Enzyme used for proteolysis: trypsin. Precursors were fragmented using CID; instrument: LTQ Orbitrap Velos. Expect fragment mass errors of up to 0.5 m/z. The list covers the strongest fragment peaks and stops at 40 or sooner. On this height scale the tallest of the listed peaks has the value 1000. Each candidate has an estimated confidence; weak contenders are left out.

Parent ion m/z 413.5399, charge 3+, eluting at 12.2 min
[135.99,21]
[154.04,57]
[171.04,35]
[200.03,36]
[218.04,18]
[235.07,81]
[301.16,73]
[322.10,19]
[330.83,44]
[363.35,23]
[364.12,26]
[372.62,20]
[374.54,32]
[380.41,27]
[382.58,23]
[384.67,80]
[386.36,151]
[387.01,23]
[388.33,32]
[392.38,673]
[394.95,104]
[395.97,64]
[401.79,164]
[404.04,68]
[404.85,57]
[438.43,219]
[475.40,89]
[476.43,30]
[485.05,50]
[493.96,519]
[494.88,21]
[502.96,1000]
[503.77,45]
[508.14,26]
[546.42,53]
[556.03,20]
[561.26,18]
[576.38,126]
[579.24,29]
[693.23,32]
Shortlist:
1. SM[Oxidation]ESGANASLKK, 0.99
Modifications: oxidation on M2
Formula: C49H87N15O20S
Calculated mass: 1237.5973 Da
Precursor mass error: +0.5 ppm
Intensity explained: 59%
Bond coverage: 9 of 11
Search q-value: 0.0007
Order not fixed by the main ion series: L10-K12
Annotated peaks:
  235.07 b2
  330.83 y6++
  364.12 b3
  384.67 y11+++
  388.33 y3
  394.95 y8++
  438.43 y9++
  475.40 y4
  476.43 y4 M+1
  493.96 y10-H2O++
  502.96 y10++
  508.14 b5
  546.42 y5
  561.26 b6-H2O
  576.38 y11++
  579.24 b6
  693.23 b7